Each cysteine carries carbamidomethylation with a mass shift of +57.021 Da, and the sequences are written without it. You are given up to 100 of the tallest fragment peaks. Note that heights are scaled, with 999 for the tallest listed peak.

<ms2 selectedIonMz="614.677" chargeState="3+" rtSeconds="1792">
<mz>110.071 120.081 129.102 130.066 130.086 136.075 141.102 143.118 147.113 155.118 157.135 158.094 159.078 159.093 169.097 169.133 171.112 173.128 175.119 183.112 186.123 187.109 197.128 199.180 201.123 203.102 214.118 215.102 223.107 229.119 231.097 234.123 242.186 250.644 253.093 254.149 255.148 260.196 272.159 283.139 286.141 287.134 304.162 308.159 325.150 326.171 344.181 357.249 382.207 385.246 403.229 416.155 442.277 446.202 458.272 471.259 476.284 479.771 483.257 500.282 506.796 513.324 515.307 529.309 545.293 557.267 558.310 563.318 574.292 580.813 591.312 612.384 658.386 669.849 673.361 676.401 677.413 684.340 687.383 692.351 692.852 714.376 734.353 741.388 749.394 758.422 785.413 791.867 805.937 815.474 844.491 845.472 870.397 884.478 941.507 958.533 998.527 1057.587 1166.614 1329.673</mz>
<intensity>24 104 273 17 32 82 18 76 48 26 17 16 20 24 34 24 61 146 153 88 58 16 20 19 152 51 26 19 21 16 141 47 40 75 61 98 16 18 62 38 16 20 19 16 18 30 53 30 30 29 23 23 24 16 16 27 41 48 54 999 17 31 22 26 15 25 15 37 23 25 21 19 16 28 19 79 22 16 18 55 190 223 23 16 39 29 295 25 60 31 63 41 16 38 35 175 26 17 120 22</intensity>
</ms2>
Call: LSALKYPANVAVDPVER, probability 99%
Mods: none
Monoisotopic mass: 1841.0047 Da
Explained intensity: 66%
Bond coverage: 14 of 16
Protein: Pro-epidermal growth factor (EGF, P01133)
Organism: Homo sapiens
Stretches of unproven order: L1-S2, P7-A8
What each peak is: imm. Y at 136.08, int PA-28 at 141.10, int VA-28 at 143.12, y1-17 at 158.09, int SA at 159.08, int PA at 169.10, int PV-28 at 169.13, int VA at 171.11, a2 at 173.13, y1 at 175.12, b2-18 at 183.11, int NV-28 at 186.12, int VD-28 at 187.11, int PV at 197.13, b2 at 201.12, int NV at 214.12, int VD at 215.10, int VE at 229.12, int LK at 242.19, y4^2 at 250.64, b3-18 at 254.15, b3 at 272.16, int PAN at 283.14, int AVD at 286.14, y2-17 at 287.13, y2 at 304.16, y5^2 at 308.16, int PVE at 326.17, a4 at 357.25, int PANV at 382.21, b4 at 385.25, y3 at 403.23, int YPAN at 446.20, b9-17^2 at 471.26, int ALKY at 476.28, b9^2 at 479.77, y4-17 at 483.26, y4 at 500.28, b10^2 at 529.31, b6-18 at 658.39, b6 at 676.40, y6 at 714.38, y7 at 785.41, b8 at 844.49, y8 at 884.48, b9-17 at 941.51, b9 at 958.53, y9 at 998.53, y11 at 1166.61, y12 at 1329.67

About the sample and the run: Species sampled: Homo sapiens. Experimental condition: material: urine; clinical group: healthy; extract: protein fraction (ultrafiltration retentate, digested); fraction: fraction 6; method: LC-MS/MS, Q Exactive. Precursors were fragmented using HCD.